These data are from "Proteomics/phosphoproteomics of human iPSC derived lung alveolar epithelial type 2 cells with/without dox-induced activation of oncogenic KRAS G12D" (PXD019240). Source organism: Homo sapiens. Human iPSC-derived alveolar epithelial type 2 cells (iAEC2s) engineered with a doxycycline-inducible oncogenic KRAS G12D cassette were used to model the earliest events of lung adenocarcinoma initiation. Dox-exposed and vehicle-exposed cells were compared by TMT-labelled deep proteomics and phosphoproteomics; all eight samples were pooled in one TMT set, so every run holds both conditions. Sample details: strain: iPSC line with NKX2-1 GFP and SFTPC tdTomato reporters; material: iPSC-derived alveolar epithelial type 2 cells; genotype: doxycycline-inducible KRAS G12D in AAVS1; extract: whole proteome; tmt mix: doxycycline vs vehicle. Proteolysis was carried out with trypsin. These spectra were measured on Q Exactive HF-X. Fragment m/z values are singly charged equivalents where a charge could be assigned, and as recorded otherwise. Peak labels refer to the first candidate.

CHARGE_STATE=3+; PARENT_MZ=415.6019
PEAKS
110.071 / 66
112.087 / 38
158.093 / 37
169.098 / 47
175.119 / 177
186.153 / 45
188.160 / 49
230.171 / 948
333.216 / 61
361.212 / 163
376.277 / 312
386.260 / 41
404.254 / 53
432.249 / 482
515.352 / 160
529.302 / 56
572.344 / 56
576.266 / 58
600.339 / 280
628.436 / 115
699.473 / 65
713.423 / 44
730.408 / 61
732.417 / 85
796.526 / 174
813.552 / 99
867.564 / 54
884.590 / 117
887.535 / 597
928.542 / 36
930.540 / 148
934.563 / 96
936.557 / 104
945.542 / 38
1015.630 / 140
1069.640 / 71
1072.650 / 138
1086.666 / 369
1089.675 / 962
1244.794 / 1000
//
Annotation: 376.28 is y1 | 813.55 is y5 | 884.59 is y6 | 361.21 is b1 | 432.25 is b2 | 529.30 is b3 | 600.34 is b4 | 713.42 is b5 | 515.35 is y2-17 | 628.44 is y3-17 | 699.47 is y4-17 | 796.53 is y5-17 | 867.56 is y6-17 | 333.22 is a1 | 404.25 is a2 | 572.34 is a4 | 1244.79 is precursor | 112.09 is imm(R-17) | 230.17 is tag ion
Top candidate: [TMT6plex]-MAPALRK[TMT6plex] - confident
Formula: C50[13C]8H103N13[15N]2O12S | Monoisotopic mass: 1243.7840 Da | Share of listed intensity explained: 56% | Bond coverage: 6 of 6 | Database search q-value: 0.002 | Protein's organism: Homo sapiens | Residues the ladder does not order: none